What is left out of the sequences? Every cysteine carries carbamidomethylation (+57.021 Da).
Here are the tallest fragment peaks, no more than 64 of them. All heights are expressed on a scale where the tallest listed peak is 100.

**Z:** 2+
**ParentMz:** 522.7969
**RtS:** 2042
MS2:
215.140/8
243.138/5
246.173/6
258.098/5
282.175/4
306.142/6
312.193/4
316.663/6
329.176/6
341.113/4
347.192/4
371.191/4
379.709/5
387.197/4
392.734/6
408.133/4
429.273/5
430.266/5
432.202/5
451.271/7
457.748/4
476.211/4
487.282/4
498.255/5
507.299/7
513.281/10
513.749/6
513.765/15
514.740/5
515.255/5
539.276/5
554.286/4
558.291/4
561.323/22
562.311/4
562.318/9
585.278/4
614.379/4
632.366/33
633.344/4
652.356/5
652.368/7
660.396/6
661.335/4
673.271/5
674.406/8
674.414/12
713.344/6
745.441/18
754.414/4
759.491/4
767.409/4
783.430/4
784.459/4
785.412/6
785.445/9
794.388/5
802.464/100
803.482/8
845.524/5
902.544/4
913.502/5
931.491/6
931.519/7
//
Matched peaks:
347.192 y3
561.323 y5
674.406 y6
802.464 y7
371.191 b3
784.459 y7-H2O
785.445 y7-NH3
392.734 y7-H2O²⁺
913.502 y8-H2O
457.748 y8-NH3²⁺
215.140 a2
Peptide candidates:
* LEQITLEAK 99%
Modified residues: none | Molecular formula: C46H81N11O16 | Calculated monoisotopic mass: 1043.5863 Da | Matched intensity: 34% | Protein: ATP-dependent RNA helicase SrmB (NEF87_000481, A0ABY6HL95) | Protein positions: 1652-1660 | Protein's organism: Candidatus Lokiarchaeum | Measured neutral mass: 1043.579 Da | Order taken from the database: L1-E2, T5-L6, E7-K9

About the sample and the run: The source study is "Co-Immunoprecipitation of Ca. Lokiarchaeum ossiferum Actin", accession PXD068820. Sampled organism(s): Candidatus Lokiarchaeum ossiferum. Digestion of the proteins employed trypsin. Instrument = timsTOF HT.